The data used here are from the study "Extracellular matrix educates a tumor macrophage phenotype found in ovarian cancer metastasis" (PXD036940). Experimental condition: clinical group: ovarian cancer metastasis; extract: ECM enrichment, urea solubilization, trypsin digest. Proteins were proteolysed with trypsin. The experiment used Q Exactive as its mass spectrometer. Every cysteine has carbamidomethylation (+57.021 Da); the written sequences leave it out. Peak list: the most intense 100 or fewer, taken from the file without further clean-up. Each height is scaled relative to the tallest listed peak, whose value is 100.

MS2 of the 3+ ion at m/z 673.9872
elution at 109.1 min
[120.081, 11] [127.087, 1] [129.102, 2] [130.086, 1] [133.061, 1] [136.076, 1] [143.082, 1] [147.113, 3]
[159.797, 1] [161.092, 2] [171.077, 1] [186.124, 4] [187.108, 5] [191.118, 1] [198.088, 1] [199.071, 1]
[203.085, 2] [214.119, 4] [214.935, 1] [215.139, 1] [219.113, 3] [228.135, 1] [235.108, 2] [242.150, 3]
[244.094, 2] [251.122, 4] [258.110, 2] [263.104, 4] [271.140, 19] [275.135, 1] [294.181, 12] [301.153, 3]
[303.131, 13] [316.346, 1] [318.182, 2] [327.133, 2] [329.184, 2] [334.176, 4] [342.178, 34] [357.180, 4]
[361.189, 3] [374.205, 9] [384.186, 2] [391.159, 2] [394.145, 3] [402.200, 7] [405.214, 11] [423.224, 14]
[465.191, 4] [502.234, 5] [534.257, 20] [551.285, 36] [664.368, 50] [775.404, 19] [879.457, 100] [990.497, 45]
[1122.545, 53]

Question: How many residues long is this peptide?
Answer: Peptide length = 17 residues.

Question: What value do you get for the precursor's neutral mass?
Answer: 2018.940 Da, calculated as (m/z − 1.00728) × 3.

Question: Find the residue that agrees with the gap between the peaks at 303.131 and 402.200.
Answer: Delta = 99.069; match: valine (V) (residue mass 99.068).

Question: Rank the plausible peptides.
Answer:
1. TSNVFAMFDQSQIQEFK, 99%

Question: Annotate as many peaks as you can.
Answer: 120.081: imm. F | 129.102: y(1)-H2O | 130.086: y(1)-NH3 | 147.113: y(1) | 161.092: a(2) | 171.077: b(2)-H2O | 186.124: internal-NV-CO | 191.118: internal-FA-CO | 203.085: internal-AM | 214.119: internal-NV | 219.113: internal-FA | 235.108: internal-FD-CO | 242.150: internal-QI | 244.094: internal-DQ | 258.110: internal-QE | 263.104: internal-FD | 275.135: a(3) | 294.181: y(2) | 301.153: internal-SNV | 303.131: b(3) | 318.182: internal-VFA | 329.184: internal-SQI | 361.189: internal-NVF | 374.205: a(4) | 384.186: b(4)-H2O | 391.159: internal-FDQ | 394.145: internal-MFD | 402.200: b(4) | 405.214: y(3)-H2O | 423.224: y(3) | 534.257: y(4)-NH3 | 551.285: y(4) | 664.368: y(5) | 775.404: y(6)-NH3 | 879.457: y(7) | 990.497: y(8)-NH3 | 1122.545: y(9)

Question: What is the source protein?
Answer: Myosin regulatory light polypeptide 9 (MYL9, P24844), residues 19 to 35 (not unique: other genes encoding it, 2).

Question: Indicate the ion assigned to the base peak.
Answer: What appears at m/z 879.457 is y(7), namely the last 7 residues (SQIQEFK), charge 1+.